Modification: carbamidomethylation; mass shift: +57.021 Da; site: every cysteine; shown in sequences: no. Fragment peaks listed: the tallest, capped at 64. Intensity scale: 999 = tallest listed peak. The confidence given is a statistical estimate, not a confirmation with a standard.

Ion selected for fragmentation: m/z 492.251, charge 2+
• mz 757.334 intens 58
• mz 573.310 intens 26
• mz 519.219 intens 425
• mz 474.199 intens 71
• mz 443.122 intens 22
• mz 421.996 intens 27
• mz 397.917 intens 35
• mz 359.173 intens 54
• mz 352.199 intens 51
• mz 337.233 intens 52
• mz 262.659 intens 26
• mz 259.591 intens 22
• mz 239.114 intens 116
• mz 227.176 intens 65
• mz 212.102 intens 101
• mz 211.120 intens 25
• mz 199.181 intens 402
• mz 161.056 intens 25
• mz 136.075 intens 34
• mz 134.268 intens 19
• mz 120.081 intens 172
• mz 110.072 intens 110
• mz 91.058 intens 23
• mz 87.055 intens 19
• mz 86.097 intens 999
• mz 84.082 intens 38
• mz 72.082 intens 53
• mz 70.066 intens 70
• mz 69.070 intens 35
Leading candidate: unknown
Observed mass: 982.487 Da

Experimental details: Taxon: Flavobacterium johnsoniae. Sample details: strain: CJ1827 (streptomycin-resistant derivative of ATCC 17061); material: cell lysate; medium: Casitone Yeast Extract (CYE); extract: anti-GFP co-immunoprecipitation after DSSO cross-linking. The protease here was trypsin. Spectra were acquired on Q Exactive Plus. Multiply charged fragments may be listed at their singly charged m/z, since the data were charge-deconvoluted.